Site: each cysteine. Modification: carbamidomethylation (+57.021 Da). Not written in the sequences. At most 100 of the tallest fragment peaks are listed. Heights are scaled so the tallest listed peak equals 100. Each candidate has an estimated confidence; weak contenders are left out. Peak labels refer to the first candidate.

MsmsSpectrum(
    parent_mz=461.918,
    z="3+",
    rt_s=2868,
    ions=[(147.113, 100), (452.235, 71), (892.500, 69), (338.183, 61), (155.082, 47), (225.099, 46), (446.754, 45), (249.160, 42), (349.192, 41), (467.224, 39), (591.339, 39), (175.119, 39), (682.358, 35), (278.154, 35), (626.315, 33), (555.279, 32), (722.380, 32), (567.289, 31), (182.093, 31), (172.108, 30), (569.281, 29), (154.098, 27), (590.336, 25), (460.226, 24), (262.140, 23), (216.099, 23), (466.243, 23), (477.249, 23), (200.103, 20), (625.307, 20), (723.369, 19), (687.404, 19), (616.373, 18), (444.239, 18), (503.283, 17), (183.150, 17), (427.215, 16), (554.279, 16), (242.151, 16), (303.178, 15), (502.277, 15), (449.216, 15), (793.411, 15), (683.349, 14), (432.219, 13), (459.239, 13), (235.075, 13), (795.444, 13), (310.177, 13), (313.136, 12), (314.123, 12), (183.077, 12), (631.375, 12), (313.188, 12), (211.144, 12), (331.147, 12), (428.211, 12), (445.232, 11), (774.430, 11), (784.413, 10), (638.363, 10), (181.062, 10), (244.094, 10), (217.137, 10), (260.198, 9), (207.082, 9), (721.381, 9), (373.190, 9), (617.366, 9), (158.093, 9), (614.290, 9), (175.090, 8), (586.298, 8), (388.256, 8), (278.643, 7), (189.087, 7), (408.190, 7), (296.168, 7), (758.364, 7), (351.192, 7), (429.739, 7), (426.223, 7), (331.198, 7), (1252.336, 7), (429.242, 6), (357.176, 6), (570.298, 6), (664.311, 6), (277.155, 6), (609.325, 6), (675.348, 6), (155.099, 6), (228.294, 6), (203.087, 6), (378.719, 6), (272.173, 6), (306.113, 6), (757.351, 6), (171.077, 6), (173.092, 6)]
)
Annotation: 175.119 [y1 +R] | 303.178 [y2 +Q] | 432.219 [y3 +E] | 569.281 [y4 +H] | 682.358 [y5 +L] | 795.444 [y6 +I] | 892.500 [y7 +P] | 446.754 [y7++] | 277.155 [b2 +LY] | 158.093 [y1-NH3] | 249.160 [a2]
Interpretation: LYSQPILHEQR [0.99]
Modified residues: none
Share of listed intensity explained: 17%
Backbone bonds with an ion: 8 of 10
Residues whose order the peaks leave open: L1-Y2, S3-Q4
Looks chimeric with: QAMLQAMK/2 at m/z 460.74, with 147.113 [y1] | 200.103 [b2] | 278.154 [y2] | 331.147 [b3] | 349.192 [y3] | 477.249 [y4] | 590.336 [y5]

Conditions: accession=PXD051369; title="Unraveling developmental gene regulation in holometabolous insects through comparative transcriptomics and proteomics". The material is from Bombyx mori. Digested with trypsin. Instrument and fragmentation method: Orbitrap Exploris 480, HCD.